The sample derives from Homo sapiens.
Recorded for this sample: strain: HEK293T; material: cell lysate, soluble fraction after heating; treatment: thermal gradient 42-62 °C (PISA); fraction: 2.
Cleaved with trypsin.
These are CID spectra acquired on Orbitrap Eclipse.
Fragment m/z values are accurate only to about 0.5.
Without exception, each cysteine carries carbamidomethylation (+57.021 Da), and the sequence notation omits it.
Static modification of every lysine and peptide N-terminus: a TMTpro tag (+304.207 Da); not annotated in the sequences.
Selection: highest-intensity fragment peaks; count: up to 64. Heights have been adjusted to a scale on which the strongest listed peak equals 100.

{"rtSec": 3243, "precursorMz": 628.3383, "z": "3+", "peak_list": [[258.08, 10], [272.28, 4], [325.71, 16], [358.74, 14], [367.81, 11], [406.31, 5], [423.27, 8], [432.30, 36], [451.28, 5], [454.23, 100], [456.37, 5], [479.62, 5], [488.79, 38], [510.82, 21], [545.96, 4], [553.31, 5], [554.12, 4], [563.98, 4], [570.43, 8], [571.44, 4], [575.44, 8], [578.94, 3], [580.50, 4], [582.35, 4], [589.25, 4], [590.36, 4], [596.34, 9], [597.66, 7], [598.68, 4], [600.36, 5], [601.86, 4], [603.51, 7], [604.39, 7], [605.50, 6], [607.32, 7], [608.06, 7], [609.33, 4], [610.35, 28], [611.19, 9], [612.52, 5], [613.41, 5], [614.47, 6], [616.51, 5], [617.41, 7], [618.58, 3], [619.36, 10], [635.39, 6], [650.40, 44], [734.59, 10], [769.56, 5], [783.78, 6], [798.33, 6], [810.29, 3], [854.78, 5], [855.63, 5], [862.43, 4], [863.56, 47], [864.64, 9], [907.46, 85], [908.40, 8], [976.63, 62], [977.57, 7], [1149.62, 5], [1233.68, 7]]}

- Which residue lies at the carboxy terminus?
  Arginine (R)

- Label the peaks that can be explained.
  272.28 y2 | 325.71 y6++ | 367.81 b4++ | 406.31 b1 | 432.30 b5++ | 454.23 y8++ | 456.37 y4 | 488.79 b6++ | 510.82 y9++ | 553.31 y5 | 575.44 y10++ | 607.32 a3 | 635.39 b3 | 650.40 y6 | 734.59 b4 | 863.56 b5 | 864.64 b5 isotope | 907.46 y8 | 908.40 y8 isotope | 976.63 b6 | 977.57 b6 isotope | 1149.62 y10 | 1233.68 b8

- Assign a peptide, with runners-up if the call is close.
  TQTVELPCPPPSPR
Confidence: 0.99
Also possible: -

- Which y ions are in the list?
  y2, y4, y5, y6, y8, y9 and y10.